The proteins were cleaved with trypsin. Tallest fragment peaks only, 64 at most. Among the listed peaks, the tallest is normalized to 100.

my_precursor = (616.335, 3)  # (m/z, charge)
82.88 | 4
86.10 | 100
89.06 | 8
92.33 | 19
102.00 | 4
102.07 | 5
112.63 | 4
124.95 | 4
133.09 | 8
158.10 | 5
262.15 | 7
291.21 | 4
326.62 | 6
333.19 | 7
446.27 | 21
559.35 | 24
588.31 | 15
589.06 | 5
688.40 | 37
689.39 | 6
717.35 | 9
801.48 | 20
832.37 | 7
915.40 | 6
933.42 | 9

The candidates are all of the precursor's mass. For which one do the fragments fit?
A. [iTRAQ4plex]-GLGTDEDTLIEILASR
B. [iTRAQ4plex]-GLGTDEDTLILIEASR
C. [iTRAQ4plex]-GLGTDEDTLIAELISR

A ([iTRAQ4plex]-GLGTDEDTLIEILASR). Matching b and y ions: 10 for A, 8 for B and 7 for C.

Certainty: 99%
Annotation:
86.10 → immonium L/I
262.15 → y2
333.19 → y3
446.27 → y4
559.35 → y5
588.31 → b5
688.40 → y6
717.35 → b6
801.48 → y7
832.37 → b7
915.40 → b8-H2O
933.42 → b8